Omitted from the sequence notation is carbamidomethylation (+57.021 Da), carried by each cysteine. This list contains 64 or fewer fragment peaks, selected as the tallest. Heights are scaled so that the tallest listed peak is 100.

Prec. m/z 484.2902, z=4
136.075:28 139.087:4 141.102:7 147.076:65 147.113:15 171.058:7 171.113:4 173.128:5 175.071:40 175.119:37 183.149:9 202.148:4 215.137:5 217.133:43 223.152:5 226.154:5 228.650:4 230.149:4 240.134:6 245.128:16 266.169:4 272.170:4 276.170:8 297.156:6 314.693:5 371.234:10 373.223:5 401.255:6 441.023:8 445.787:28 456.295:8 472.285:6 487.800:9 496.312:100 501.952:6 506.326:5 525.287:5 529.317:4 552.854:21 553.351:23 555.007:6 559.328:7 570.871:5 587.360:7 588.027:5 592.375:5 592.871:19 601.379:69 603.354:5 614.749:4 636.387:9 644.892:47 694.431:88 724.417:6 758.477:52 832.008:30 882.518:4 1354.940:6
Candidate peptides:
1) SSPFKVSPLTFGRKKVR	99%
Modified residues: none; Chemical formula: C89H148N26O22; Intensity explained: 77%; Bond coverage: 10 of 16; From protein: Caveolae-associated protein 2 (CAVIN2, O95810); Location: 287-303; Protein's organism: Homo sapiens; Order not shown by the fragments: F11-V16
Matched peaks: 147.08 a2, 175.07 b2, 175.12 y1, 215.14 int. LT, 217.13 int. PF-CO, 245.13 int. PF, 276.17 int. FK, 373.22 int. PFK, 401.26 y10(3+), 445.79 y7(2+), 487.80 y8-NH3(2+), 496.31 y8(2+), 552.85 y9(2+), 553.35 y9(2+)+i, 555.01 y14(3+), 587.36 y15(3+), 592.38 y10-H2O(2+), 592.87 y10-NH3(2+), 601.38 y10(2+), 636.39 y11-NH3(2+), 644.89 y11(2+), 694.43 y12(2+), 758.48 y13(2+), 832.01 y14(2+)

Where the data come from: Sample origin: Homo sapiens. Proteins were cut into peptides with trypsin. MS/MS fragmentation: HCD.